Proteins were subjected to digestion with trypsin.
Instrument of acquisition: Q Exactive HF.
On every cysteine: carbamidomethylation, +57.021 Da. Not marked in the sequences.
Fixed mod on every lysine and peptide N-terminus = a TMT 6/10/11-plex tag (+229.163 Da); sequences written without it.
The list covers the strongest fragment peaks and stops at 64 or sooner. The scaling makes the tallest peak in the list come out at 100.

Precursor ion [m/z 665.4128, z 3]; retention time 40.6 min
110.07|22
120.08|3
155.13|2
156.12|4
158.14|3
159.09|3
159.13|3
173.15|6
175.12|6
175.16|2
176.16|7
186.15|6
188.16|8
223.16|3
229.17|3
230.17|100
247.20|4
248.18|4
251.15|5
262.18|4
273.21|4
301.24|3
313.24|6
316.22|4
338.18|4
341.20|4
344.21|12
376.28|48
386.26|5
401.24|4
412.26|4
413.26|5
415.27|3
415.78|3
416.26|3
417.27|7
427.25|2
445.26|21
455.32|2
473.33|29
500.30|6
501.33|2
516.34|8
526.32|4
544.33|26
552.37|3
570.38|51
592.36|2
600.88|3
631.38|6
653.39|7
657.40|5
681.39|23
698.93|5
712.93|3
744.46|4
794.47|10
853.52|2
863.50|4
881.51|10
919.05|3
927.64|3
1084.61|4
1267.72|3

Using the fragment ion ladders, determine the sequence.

Given a precursor m/z of 665.4128 and a charge of 3+, the neutral mass equals 1993.217 Da.

y series (read from the C-terminus; start 19.018, water plus a proton):
y1 376.28: +357.26 = K(+229.16)
y2 473.33: +97.05 = P
y3 570.38: +97.05 = P
y4 927.64: +357.26 = K(+229.16)
Step from the last y ion to MH+: 1066.58 = a gap of unknown composition

From a start of one proton (1.007), the b ions read from the N-terminal end:
b1 344.21: +343.20 = N with the terminal +229.16
b2 445.26: +101.05 = T
b3 544.33: +99.07 = V
b4 681.39: +137.06 = H
b5 794.47: +113.08 = L/I
b6 881.51: +87.04 = S

Joining the ladders at b 881.51 and y 927.64: 186.08 = W

We match the spectrum to NTVHLSWKPPK, calculated mass 1993.208 Da. The mass differences alone cannot distinguish L from I.

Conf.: high
Ions assigned:
376.28	y(1)
473.33	y(2)
570.38	y(3)
927.64	y(4)
600.88	y(6)^2
344.21	b(1)
445.26	b(2)
544.33	b(3)
681.39	b(4)
341.20	b(4)^2
794.47	b(5)
881.51	b(6)
712.93	b(8)^2
455.32	y(2)-18
552.37	y(3)-18
592.36	y(6)-17^2
427.25	b(2)-18
526.32	b(3)-18
863.50	b(6)-18
316.22	a(1)
417.27	a(2)
516.34	a(3)
653.39	a(4)
223.16	internal HL-28
251.15	internal HL
338.18	internal TVH
631.38	internal SWK
744.46	internal LSWK
110.07	imm(H)
159.09	imm(W)
230.17	intact tag